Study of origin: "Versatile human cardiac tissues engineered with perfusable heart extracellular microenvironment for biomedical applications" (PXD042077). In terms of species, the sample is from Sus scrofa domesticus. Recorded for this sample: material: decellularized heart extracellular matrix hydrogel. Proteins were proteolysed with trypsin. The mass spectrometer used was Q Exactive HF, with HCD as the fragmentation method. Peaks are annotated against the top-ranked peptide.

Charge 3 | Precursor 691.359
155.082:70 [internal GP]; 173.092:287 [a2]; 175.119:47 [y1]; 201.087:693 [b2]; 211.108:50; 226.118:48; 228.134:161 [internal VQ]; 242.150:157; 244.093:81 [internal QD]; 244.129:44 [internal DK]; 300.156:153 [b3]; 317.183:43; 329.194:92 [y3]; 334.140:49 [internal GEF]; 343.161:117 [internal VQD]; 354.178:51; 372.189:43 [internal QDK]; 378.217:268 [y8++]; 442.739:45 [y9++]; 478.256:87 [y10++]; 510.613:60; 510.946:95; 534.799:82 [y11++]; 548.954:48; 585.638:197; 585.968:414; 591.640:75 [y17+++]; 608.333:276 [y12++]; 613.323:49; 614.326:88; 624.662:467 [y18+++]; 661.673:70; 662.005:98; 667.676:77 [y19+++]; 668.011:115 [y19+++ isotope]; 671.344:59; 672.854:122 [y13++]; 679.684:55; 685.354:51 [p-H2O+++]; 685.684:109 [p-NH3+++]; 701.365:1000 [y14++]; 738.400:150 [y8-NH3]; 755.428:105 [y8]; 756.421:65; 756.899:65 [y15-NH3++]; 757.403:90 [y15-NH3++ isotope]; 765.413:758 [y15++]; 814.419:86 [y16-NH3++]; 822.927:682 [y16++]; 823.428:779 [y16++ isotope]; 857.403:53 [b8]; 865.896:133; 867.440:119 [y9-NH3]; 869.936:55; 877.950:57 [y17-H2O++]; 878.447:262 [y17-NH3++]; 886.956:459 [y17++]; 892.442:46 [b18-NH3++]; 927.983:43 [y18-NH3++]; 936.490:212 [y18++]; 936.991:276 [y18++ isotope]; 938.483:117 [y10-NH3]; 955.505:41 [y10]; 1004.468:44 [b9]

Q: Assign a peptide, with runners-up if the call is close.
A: AEVQDKGEFLAEGGGVRGPR (99%)